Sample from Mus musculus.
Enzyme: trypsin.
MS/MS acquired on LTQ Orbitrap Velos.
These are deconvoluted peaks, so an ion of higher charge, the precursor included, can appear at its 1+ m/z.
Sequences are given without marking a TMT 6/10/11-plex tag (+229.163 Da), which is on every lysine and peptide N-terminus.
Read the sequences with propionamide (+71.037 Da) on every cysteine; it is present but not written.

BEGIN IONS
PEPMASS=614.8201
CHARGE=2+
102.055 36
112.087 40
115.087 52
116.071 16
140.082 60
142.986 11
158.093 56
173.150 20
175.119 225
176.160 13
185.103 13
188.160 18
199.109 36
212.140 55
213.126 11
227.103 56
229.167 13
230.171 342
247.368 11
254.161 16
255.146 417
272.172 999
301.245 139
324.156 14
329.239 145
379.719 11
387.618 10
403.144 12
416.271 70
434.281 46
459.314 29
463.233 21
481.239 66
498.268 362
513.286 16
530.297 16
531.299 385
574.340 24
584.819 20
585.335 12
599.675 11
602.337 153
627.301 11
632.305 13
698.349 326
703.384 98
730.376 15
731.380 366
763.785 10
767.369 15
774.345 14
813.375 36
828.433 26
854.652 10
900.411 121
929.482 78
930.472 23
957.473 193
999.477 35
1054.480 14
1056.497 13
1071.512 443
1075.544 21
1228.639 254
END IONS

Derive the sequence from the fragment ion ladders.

Taking the precursor at m/z 614.8201 with its charge of 2+, we get a neutral mass of 1227.626 Da.

With water plus a proton (19.018) as the starting point, the y ladder from the C-terminus reads:
y1 175.119: +156.101 = R
y2 272.172: +97.053 = P
y4 498.268: +226.096 = a gap that may be E + P (this step gives no order)
y6 698.349: +200.081 = a gap that may be A + E (this step gives no order)
y7 813.375: +115.026 = tentatively D
y8 900.411: +87.036 = S
Beyond the last y ion, up to the whole peptide (MH+): 328.22 = V with the terminal +229.16

For the b series, read from the N-terminus and start from a proton (1.007):
b1 329.239: +328.232 = V with the terminal +229.16
b2 416.271: +87.032 = S
b3 531.299: +115.028 = tentatively D
b4 602.337: +71.038 = A
b5 731.380: +129.043 = E
b6 828.433: +97.053 = P
b7 957.473: +129.040 = E
From the end of the b ladder to the whole peptide (MH+, less water): 253.15 = a gap that may be P + R (this step gives no order)

Partial sequence: VS(115.028 Da)AEPEPR.

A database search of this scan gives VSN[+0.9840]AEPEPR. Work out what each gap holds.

115.028 Da is N[+0.9840], whose residues add up to 115.027.
The whole peptide comes to 1227.630 Da, against 1227.626 measured.

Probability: 0.99
Marked peaks:
* 102.06 = E immonium
* 112.09 = R-NH3 immonium
* 158.09 = y1-NH3
* 175.12 = y1
* 199.11 = internal-EP-CO
* 227.10 = internal-EP
* 230.17 = whole tag
* 254.16 = y2-H2O
* 255.15 = y2-NH3
* 272.17 = y2
* 301.25 = a1
* 324.16 = internal-PEP
* 329.24 = b1
* 403.14 = internal-SN[+0.9840]AE
* 416.27 = b2
* 481.24 = y4-NH3
* 498.27 = y4
* 513.29 = b3-H2O
* 531.30 = b3
* 574.34 = a4
* 602.34 = b4
* 698.35 = y6
* 703.38 = a5
* 731.38 = b5
* 813.38 = y7
* 828.43 = b6
* 900.41 = y8
* 929.48 = a7
* 957.47 = b7
* 1228.64 = prec